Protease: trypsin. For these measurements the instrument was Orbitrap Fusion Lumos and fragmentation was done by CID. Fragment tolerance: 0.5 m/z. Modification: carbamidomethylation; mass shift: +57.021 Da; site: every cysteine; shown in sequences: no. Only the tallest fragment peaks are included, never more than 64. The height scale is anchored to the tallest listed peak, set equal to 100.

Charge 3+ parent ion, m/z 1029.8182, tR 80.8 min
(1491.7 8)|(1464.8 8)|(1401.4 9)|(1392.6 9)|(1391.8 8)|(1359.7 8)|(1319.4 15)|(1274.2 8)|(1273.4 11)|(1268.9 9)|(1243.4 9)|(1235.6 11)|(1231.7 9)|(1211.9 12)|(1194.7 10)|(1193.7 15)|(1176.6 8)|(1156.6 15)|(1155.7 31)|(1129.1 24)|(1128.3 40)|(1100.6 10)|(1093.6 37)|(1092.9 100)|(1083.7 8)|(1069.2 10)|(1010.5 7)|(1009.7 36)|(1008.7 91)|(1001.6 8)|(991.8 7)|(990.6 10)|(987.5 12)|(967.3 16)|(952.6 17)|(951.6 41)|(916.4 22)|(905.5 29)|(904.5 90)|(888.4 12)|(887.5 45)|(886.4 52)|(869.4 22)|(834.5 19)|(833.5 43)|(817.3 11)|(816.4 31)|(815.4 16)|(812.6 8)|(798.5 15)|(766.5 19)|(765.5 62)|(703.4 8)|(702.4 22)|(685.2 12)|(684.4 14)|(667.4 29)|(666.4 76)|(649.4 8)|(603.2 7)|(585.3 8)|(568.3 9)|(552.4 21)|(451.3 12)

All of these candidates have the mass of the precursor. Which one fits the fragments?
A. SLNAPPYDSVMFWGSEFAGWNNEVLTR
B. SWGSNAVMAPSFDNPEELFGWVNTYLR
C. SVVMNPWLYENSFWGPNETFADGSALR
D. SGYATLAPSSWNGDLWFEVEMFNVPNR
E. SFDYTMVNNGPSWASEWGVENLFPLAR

B, sequence SWGSNAVMAPSFDNPEELFGWVNTYLR. b and y ions with a match: 0 for A, 21 for B, 3 for C, 1 for D and 4 for E.

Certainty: very high, 99%
Explained peaks:
451.3  y3
552.4  y4
585.3  b6-18
603.2  b6
649.4  y5-17
666.4  y5
667.4  y5+i
684.4  b7-18
702.4  b7
703.4  b7+i
765.5  y6
766.5  y6+i
812.6  y13(2+)
815.4  b8-18
816.4  b8-17
817.3  b8-17+i
833.5  b8
834.5  b8+i
869.4  y14(2+)
886.4  b9-18
904.5  b9
905.5  b9+i
951.6  y7
952.6  y7+i
967.3  b18(2+)
990.6  y8-18
1001.6  b10
1008.7  y8
1009.7  y8+i
1069.2  b20(2+)
1083.7  y18-18(2+)
1092.9  y18(2+)
1128.3  y19(2+)
1155.7  y9
1156.6  y9+i
1193.7  y20(2+)
1211.9  b22(2+)
1235.6  b12
1243.4  y21(2+)
1268.9  b23(2+) or y10
1319.4  b24(2+)
1391.8  b25-18(2+)
1464.8  b14
1491.7  y26-18(2+)